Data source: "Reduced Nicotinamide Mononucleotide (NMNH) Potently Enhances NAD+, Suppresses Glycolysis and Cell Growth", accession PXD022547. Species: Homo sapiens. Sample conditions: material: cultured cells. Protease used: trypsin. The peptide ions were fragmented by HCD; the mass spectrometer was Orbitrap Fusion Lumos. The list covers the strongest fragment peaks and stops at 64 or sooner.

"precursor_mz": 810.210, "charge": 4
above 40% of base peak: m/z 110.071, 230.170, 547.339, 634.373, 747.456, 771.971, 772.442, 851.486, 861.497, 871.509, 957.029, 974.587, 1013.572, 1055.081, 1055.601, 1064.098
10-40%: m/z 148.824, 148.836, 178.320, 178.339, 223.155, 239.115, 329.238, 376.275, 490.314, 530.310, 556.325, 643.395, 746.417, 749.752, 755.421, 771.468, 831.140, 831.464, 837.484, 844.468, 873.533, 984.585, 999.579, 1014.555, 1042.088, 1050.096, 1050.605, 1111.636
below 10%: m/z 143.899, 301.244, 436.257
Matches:
1. [TMT6plex]-VSGGLEVLAEK[TMT6plex]C[Carbamidomethyl]PNLTHLNLSGNK[TMT6plex] (confidence 99%)
Calculated monoisotopic mass: 3236.8160 Da | Bond coverage: 18 of 23 | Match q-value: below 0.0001 | Organism: Homo sapiens | Measured neutral mass: 3236.811 Da
Fragment assignments: y1 at 376.28, y2 at 490.31, y3 at 547.34, y4 at 634.37, y5 at 747.46, y6 at 861.50, y7 at 974.59, y8 at 1111.64, y8^2+ at 556.33, b1 at 329.24, b4 at 530.31, b5 at 643.40, b6 at 772.44, b7 at 871.51, b8 at 984.59, b11^2+ at 771.47, b12^2+ at 851.49, b14^2+ at 957.03, b15^2+ at 1013.57, b16^2+ at 1064.10, b17^3+ at 755.42, b19^3+ at 831.14, y6-NH3 at 844.47, b16-H2O^2+ at 1055.08, a1 at 301.24, int. TH at 239.12, imm H at 110.07, tag ion at 230.17, b11^2+ isotope at 771.97